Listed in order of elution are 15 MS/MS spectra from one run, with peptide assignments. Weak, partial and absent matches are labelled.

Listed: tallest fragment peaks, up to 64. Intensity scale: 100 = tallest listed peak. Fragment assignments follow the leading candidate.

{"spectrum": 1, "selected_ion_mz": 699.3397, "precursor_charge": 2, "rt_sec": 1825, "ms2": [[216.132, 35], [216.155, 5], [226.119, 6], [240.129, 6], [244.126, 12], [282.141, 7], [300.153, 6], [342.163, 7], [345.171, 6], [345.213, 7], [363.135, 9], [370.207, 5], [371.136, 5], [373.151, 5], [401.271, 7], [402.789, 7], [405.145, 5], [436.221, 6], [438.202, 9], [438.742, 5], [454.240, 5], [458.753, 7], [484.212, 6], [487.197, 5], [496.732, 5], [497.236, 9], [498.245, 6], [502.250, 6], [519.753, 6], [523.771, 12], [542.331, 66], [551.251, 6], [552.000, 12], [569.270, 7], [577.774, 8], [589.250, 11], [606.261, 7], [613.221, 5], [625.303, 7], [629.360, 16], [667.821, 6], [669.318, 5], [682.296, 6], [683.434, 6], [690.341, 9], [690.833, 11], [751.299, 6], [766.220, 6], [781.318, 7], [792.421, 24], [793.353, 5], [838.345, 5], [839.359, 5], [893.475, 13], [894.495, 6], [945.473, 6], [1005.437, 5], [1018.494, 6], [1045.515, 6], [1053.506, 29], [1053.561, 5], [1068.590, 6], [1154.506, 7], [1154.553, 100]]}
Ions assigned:
y5: 542.331
y6 +S: 629.360
y7 +Y: 792.421
y8 +T: 893.475
y9 +C[Carbamidomethyl]: 1053.506
y10 +T: 1154.553
y10^2+: 577.774
b2 +[Carbamidomethyl]-SV: 244.126
b3 +T: 345.171
b5 +C[Carbamidomethyl]T: 606.261
y10-NH3^2+: 569.270
b2-H2O: 226.119
b4-H2O: 487.197
b6-H2O: 751.299
b7-H2O: 838.345
a2: 216.132
p-H2O^2+: 690.341
p-NH3^2+: 690.833
internal-TC[Carbamidomethyl]T: 363.135
Interpretation: [Carbamidomethyl]-SVTC[Carbamidomethyl]TYSPALNK, fair
Observed mass: 1396.665 Da

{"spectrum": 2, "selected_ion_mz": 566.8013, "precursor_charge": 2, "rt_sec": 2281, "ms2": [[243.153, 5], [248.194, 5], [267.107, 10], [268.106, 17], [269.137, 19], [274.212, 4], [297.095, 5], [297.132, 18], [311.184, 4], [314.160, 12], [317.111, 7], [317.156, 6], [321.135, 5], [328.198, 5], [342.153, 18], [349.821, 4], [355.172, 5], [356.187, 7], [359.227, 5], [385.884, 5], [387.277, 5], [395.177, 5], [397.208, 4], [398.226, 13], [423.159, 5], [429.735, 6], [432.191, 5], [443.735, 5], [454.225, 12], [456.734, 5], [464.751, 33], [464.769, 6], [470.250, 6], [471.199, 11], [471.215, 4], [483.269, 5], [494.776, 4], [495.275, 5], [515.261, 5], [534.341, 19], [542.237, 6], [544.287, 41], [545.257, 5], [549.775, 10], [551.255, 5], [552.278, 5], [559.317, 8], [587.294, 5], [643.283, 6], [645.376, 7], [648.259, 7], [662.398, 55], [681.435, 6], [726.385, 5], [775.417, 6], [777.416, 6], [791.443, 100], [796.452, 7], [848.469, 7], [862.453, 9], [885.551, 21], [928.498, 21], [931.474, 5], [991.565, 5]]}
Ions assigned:
y3 +IVR: 387.277
y4 +F: 534.341
y5 +Q: 662.398
y6 +E: 791.443
y7 +H: 928.498
y7^2+: 464.751
b2 +[Carbamidomethyl]-FH: 342.153
b3 +E: 471.199
y5-NH3: 645.376
a2: 314.160
internal-HE: 267.107
internal-HEQF: 542.237
Interpretation: [Carbamidomethyl]-FHEQFIVR, good
Modifications: carbamidomethylation on the N-terminus | Chemical formula: C53H77N15O13 | Intensity explained: 43% | Backbone bonds with an ion: 5 of 7 | Source protein: Fragile X messenger ribonucleoprotein 1 (FMR1, Q06787) | Observed mass: 1131.588 Da

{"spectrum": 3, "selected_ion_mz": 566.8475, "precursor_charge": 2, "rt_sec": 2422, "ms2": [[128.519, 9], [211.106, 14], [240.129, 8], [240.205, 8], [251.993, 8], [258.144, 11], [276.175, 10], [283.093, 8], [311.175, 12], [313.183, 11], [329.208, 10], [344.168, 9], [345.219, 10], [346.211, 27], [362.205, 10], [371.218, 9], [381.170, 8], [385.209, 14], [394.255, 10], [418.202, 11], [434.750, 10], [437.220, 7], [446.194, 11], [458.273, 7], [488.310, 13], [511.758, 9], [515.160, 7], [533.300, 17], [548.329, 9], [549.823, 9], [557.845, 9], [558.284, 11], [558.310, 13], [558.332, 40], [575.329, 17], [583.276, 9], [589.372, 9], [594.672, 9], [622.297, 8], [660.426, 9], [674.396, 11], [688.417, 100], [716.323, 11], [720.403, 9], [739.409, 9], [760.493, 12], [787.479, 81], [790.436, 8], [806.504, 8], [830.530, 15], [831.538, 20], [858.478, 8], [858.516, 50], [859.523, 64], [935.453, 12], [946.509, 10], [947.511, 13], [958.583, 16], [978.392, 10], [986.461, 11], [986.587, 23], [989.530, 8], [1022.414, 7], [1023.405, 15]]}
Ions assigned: no assignments
Interpretation: unassigned
Observed mass: 1131.680 Da

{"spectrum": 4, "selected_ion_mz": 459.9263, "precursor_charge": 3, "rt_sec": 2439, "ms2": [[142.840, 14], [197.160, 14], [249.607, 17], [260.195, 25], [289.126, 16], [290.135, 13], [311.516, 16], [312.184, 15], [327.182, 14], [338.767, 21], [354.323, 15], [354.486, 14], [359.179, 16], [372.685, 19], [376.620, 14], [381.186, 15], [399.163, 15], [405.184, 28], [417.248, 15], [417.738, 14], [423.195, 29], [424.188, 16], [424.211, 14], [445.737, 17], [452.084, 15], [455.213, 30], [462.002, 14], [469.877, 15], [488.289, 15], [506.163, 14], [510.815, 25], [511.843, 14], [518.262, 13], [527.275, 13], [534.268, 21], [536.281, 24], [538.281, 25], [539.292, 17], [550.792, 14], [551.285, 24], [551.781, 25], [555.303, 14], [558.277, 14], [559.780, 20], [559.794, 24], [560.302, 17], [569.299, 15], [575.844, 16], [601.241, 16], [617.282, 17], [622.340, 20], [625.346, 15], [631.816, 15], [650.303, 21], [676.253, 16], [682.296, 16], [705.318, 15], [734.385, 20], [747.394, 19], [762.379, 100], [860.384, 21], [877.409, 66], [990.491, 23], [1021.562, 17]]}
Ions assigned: no assignments
Interpretation: unassigned
Observed mass: 1376.757 Da

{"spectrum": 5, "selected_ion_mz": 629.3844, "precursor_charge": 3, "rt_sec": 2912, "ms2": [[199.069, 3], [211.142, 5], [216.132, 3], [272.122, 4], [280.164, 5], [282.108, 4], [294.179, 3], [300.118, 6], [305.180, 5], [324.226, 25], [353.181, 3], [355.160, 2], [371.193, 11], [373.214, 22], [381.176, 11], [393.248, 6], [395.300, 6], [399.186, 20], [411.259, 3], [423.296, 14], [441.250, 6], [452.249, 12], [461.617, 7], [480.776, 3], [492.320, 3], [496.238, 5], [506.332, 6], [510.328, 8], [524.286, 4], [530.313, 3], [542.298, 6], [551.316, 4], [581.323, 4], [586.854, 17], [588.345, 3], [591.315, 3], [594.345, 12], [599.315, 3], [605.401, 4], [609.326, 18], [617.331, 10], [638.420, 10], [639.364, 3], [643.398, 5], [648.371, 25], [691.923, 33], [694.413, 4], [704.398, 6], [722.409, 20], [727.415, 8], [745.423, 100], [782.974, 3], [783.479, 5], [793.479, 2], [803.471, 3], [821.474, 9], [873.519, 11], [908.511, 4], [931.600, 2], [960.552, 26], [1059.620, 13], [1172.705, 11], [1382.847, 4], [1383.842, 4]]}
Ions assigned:
y4: 530.313
y5 +L: 643.398
Interpretation: PPRPLEGRIARLIQNR, speculative; else IIKENKVVLIVGETGSGK as its M+2 isotope, speculative
Different peptides fit this precursor.
Observed mass: 1885.131 Da

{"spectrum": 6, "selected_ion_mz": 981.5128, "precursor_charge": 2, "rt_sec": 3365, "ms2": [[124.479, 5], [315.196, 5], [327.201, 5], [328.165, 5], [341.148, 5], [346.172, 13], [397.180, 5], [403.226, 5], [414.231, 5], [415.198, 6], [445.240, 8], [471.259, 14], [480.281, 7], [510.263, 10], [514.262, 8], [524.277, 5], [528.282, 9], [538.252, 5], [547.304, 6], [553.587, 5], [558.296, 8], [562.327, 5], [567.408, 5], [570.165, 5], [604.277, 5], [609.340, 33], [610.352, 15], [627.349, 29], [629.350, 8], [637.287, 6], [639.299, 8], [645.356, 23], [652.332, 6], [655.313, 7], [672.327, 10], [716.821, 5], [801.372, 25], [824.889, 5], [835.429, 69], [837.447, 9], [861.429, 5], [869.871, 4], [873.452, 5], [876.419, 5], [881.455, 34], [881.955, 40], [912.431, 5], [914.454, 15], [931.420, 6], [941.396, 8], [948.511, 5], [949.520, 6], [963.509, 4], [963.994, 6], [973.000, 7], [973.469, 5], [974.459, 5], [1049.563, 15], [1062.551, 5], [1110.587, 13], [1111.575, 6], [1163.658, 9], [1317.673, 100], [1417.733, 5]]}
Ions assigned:
y5: 562.327
y10: 1062.551
y13 +PSA: 1317.673
y17^2+: 881.455
b4: 445.240
b6 +TV: 645.356
y11-H2O^2+: 558.296
b5-H2O: 528.282
b6-H2O: 627.349
p-NH3^2+: 973.000
y17^2+ isotope: 881.955
Interpretation: SLPFTVPSASGQDIQLSSK, fair
Observed mass: 1961.011 Da

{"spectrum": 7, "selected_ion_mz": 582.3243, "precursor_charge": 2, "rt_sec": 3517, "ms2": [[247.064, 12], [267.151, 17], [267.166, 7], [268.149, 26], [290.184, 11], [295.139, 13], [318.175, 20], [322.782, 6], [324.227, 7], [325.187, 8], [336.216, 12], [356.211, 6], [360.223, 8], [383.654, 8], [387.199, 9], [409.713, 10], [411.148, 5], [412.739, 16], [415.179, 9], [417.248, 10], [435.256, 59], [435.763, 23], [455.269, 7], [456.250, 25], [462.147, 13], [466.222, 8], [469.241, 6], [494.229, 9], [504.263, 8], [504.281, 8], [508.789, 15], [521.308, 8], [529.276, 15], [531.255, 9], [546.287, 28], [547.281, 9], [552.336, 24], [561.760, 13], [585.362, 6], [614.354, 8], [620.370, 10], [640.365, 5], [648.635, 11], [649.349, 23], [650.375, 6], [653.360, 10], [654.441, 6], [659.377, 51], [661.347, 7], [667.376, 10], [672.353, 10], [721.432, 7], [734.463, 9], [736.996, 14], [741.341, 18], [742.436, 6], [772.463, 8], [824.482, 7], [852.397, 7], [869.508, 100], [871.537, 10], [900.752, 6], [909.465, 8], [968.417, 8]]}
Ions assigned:
y3 +VNK: 360.223
y4 +E[Carbamidomethyl]: 546.287
y5 +I: 659.377
y6 +L: 772.463
y7 +P: 869.508
y7^2+: 435.256
y8^2+ +F: 508.789
b2 +FF: 295.139
a2: 267.151
internal-PLI: 324.227
Interpretation: FFPLIE[Carbamidomethyl]VNK, tentative; else FFPLIEVNK[Carbamidomethyl], speculative
The fragments leave the site open.
Observed mass: 1162.634 Da

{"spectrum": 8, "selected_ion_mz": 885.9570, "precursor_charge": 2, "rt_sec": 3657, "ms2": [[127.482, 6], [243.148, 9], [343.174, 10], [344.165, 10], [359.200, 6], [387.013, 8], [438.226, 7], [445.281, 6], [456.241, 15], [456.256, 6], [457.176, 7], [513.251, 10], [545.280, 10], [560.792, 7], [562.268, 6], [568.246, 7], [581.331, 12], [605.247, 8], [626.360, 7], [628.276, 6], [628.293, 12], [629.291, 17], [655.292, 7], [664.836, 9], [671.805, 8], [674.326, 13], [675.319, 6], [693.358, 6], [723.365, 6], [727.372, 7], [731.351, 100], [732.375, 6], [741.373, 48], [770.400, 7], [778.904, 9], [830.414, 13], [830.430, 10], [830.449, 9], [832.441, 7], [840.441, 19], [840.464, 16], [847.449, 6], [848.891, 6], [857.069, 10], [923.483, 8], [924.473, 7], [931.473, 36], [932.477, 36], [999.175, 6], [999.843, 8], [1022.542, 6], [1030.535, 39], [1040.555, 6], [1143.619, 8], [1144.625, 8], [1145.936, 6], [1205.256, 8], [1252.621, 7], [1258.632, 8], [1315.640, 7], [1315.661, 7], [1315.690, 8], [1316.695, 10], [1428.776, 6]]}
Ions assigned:
y4: 545.280
y5 +E: 674.326
y6 +G: 731.351
y7 +V: 830.414
y8 +T: 931.473
y9 +V: 1030.535
y10 +I: 1143.619
y11 +D: 1258.632
y12 +G: 1315.661
y13 +I: 1428.776
y14^2+ +Q: 778.904
b4: 456.241
b6 +GD: 628.293
b7 +I: 741.373
b8 +V: 840.441
b10 +TV: 1040.555
y14-NH3^2+: 770.400
b4-H2O: 438.226
b7-H2O: 723.365
b9-H2O: 923.483
b9-NH3: 924.473
b10-H2O: 1022.542
y8 isotope: 932.477
y10 isotope: 1144.625
Interpretation: DVQIGDIVTVGEC[Carbamidomethyl]RPL, firm
Modifications: carbamidomethylation on C13 | Chemical formula: C75H127N21O26S | Intensity explained: 58% | Backbone bonds with an ion: 11 of 15 | Source protein: Small ribosomal subunit protein uS17 (RPS11, P62280) | Observed mass: 1769.899 Da

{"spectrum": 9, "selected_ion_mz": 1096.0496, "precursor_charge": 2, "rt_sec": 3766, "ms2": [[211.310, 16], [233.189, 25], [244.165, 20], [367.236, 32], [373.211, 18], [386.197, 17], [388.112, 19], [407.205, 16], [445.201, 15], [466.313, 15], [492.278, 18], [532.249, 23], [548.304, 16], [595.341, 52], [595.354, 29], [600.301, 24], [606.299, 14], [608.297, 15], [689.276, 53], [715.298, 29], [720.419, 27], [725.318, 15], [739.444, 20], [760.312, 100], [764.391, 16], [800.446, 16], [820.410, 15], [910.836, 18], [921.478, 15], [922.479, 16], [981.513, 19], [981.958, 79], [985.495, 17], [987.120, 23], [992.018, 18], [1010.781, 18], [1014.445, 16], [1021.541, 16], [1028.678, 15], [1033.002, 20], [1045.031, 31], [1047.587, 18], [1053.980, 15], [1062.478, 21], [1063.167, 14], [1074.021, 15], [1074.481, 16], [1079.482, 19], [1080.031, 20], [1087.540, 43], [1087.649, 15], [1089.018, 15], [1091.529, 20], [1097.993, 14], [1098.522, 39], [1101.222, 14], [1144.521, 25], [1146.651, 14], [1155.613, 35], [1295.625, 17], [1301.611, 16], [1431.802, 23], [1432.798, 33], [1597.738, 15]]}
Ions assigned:
y2 +PK: 244.165
y4 +FT: 492.278
y9: 1047.587
y10 +V: 1146.651
y13 +PST: 1431.802
b5: 689.276
b6 +A: 760.312
b10: 1144.521
y18-NH3^2+: 985.495
p-NH3^2+: 1087.540
y13 isotope: 1432.798
Interpretation: [Carbamidomethyl]-FPEEEAPSTVLSQNLFTPK, tentative
Observed mass: 2190.085 Da

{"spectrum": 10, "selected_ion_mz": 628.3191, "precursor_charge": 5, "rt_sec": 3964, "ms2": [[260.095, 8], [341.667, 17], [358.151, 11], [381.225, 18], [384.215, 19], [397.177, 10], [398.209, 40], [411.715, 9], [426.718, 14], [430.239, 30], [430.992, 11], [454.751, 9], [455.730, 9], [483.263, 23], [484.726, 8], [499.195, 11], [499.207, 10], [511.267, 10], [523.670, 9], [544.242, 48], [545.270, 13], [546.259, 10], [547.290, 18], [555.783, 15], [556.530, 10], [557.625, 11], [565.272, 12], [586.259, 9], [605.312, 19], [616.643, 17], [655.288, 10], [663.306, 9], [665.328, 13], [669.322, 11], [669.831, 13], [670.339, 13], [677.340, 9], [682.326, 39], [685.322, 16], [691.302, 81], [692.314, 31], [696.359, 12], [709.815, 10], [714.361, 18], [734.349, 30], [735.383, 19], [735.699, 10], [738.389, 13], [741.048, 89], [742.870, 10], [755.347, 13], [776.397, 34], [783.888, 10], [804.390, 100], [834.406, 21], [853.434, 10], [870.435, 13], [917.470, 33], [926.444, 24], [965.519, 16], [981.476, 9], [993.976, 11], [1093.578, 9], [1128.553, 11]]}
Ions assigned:
y4: 430.239
y5 +D: 545.270
y6 +H: 682.326
y6^2+: 341.667
y7^2+ +L: 398.209
y8^2+ +D: 455.730
y9 +A: 981.476
y10 +F: 1128.553
y16^3+: 616.643
y19^3+ +PIY: 741.048
b4: 544.242
b5 +F: 691.302
b6 +L: 804.390
b7 +I: 917.470
b11^2+: 742.870
y12-H2O^2+: 669.322
y12-NH3^2+: 669.831
b3-H2O: 397.177
a5: 663.306
a6: 776.397
internal-YH[Carbamidomethyl]: 358.151
y12-NH3^2+ isotope: 670.339
Interpretation: EREEFLIPIYH[Carbamidomethyl]QVAVQFADLHDTPGR, tentative
Observed mass: 3136.559 Da

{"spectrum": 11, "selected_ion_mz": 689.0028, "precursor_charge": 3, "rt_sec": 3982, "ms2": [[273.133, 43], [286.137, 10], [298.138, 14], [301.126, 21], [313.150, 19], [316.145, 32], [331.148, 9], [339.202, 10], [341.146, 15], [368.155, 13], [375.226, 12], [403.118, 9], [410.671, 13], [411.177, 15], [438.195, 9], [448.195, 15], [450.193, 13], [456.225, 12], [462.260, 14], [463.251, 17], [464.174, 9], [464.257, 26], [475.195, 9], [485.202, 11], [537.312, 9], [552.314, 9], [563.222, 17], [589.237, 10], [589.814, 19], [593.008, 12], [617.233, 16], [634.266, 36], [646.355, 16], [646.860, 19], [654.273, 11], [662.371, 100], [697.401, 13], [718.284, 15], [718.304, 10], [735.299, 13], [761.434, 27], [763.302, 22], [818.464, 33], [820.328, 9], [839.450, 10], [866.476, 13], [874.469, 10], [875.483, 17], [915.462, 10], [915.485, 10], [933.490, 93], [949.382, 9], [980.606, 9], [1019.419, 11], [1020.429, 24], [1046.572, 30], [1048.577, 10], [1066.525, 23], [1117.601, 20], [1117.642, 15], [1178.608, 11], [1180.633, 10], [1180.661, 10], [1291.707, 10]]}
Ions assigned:
y3 +DLK: 375.226
y4 +S: 462.260
y6 +SI: 662.371
y7 +V: 761.434
y8 +G: 818.464
y9 +D: 933.490
y10 +L: 1046.572
y11 +A: 1117.601
b2 +[Carbamidomethyl]-GW: 301.126
b3 +F: 448.195
b4 +D: 563.222
b5 +A: 634.266
b6 +E: 763.302
b7 +G: 820.328
b9 +QA: 1019.419
y9-H2O: 915.485
a2: 273.133
internal-LDG: 286.137
Interpretation: [Carbamidomethyl]-GWFDAEGQALDGVSISDLK, fair
Observed mass: 2063.987 Da

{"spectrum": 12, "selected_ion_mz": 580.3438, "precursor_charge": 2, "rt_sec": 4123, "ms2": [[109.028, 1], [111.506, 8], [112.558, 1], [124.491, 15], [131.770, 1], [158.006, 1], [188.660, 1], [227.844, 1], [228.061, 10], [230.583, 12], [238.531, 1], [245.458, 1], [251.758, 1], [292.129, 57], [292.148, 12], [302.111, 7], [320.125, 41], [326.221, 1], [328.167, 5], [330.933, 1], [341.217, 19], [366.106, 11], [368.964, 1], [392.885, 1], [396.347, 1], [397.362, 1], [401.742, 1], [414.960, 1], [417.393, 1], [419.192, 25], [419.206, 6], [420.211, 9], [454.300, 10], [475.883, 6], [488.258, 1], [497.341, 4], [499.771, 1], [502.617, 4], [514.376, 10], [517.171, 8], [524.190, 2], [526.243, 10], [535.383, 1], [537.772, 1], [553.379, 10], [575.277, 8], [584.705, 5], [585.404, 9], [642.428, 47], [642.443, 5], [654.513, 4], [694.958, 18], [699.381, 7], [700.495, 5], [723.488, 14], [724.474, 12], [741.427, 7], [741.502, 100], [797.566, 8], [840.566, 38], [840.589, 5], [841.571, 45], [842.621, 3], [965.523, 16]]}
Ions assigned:
y4: 514.376
y5 +A: 585.404
y6 +G: 642.428
y7 +V: 741.502
y8 +V: 840.566
b2 +[Carbamidomethyl]-DF: 320.125
b3 +V: 419.192
b5 +VG: 575.277
y4-NH3: 497.341
y7-NH3: 724.474
b2-H2O: 302.111
a2: 292.129
internal-VGAL: 341.217
Interpretation: [Carbamidomethyl]-DFVVGALILR, fair; else D[Carbamidomethyl]FVVGALILR, speculative
The fragments leave the site open.
Observed mass: 1158.673 Da

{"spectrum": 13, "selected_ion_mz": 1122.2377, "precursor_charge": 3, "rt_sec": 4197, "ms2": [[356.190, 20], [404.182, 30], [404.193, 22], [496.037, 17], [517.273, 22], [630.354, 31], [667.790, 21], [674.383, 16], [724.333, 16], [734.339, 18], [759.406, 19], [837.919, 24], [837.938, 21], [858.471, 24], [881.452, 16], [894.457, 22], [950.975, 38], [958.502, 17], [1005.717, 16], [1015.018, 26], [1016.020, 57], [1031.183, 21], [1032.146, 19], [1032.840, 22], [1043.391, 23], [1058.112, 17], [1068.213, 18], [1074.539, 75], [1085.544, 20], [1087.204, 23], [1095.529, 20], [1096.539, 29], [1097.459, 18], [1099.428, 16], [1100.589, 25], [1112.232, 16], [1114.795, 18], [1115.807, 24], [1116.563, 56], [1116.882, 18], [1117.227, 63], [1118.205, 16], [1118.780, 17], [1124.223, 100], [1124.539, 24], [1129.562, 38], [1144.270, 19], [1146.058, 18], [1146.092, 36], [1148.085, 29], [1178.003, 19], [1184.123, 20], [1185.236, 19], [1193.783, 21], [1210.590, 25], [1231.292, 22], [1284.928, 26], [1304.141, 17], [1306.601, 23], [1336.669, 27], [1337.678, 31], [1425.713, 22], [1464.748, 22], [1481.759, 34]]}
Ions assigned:
y3 +NDR: 404.193
y4 +I: 517.273
y5 +I: 630.354
y6 +E: 759.406
y7 +V: 858.471
y9 +SE: 1074.539
y11 +YV: 1336.669
y12 +Q: 1464.748
b13^2+: 667.790
b14^2+ +L: 724.333
b17^2+ +LIN: 894.457
b18^2+ +L: 950.975
b19^2+ +Q: 1015.018
b20^2+ +Y: 1096.539
b21^2+ +V: 1146.092
y14-NH3^2+: 837.919
p-NH3^3+: 1116.563
y11 isotope: 1337.678
Interpretation: C[Carbamidomethyl]PSSSGKPN[Ammonia-loss]HADILLINLQYVSEVEIINDR, speculative
Observed mass: 3363.691 Da

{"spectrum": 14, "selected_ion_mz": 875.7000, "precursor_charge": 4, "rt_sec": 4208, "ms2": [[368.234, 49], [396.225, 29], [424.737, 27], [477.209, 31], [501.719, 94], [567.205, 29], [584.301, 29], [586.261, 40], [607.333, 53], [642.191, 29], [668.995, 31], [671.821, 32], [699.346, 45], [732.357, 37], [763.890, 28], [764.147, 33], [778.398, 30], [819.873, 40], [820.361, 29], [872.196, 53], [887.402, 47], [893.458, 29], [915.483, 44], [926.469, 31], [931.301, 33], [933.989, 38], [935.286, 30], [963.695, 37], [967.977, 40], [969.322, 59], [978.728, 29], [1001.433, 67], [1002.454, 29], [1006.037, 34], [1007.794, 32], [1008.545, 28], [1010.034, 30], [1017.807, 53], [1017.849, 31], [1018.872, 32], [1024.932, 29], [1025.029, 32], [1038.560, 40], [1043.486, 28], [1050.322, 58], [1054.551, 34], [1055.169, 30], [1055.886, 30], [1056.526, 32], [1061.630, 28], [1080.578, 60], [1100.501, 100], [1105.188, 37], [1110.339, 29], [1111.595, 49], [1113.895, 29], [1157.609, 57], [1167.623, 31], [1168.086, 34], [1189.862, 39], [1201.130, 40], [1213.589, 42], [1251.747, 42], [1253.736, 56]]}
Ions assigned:
y8: 1001.433
y9 +V: 1100.501
y10 +I: 1213.589
y20^3+: 778.398
y27^3+: 1017.849
b4: 586.261
b5 +I: 699.346
b7 +NI: 926.469
b10 +GAL: 1167.623
b10^2+: 584.301
Interpretation: [Carbamidomethyl]-DYIHINIGALELSANHNILQIVDVC[Carbamidomethyl]HDVEK, speculative; else DYIH[Carbamidomethyl]INIGALELSANHNILQIVDVC[Carbamidomethyl]HDVEK, speculative
The fragments leave the site open.
Observed mass: 3498.771 Da

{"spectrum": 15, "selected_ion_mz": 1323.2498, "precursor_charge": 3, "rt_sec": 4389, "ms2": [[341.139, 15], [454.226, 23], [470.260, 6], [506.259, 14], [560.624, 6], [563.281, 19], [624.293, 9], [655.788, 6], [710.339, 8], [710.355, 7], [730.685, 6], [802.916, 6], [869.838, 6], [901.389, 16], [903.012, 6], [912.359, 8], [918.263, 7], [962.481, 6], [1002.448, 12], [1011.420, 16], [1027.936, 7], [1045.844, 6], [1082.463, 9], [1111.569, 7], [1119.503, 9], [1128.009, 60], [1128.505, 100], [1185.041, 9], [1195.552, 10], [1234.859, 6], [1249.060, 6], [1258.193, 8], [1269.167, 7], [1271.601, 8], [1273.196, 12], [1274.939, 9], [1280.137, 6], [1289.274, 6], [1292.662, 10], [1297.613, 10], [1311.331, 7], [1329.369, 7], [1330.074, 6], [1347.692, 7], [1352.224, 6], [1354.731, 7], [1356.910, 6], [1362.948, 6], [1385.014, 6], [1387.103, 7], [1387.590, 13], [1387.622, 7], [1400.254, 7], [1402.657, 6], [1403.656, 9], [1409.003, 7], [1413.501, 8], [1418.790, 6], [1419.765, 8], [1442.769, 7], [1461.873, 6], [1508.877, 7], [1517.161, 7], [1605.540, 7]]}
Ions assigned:
y4: 506.259
y5 +G: 563.281
y6 +F: 710.355
y8 +EY: 1002.448
y14^2+: 901.389
y18^2+: 1128.009
y20^2+ +EI: 1249.060
b7: 912.359
b8 +V: 1011.420
b9 +A: 1082.463
b10 +L: 1195.552
y18-NH3^2+: 1119.503
internal-EIPN: 454.226
y18^2+ isotope: 1128.505
Interpretation: C[Carbamidomethyl]WTYETAVALDC[Carbamidomethyl]EIPNELPYNDYFEYFGPDFK as its M+1 isotope, fair; else C[Carbamidomethyl]WTYETAVALDC[Carbamidomethyl]EIPN[Deamidated]ELPYNDYFEYFGPDFK, speculative
Either deamidation, or the instrument picked a heavier isotope.
Source protein: Histone deacetylase 2 (HDAC2, Q92769) | Observed mass: 3966.728 Da (M+1 peak)

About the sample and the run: Sample source (organism): Homo sapiens. FreeStyle 293-F lysates; anti-FLAG (or streptavidin) enrichment on AssayMap Bravo; reduction, alkylation, trypsin/Lys-C digest; nanoElute C18 80 min gradient on timsTOF Pro, DDA-PASEF and DIA-PASEF; Mascot search and Skyline quantification. Experimental condition: strain: FreeStyle 293-F; material: cells; treatment: biotinylated GCGR antagonist; dose: 1 µM; time: 10 min. The peptides come from proteins digested with trypsin.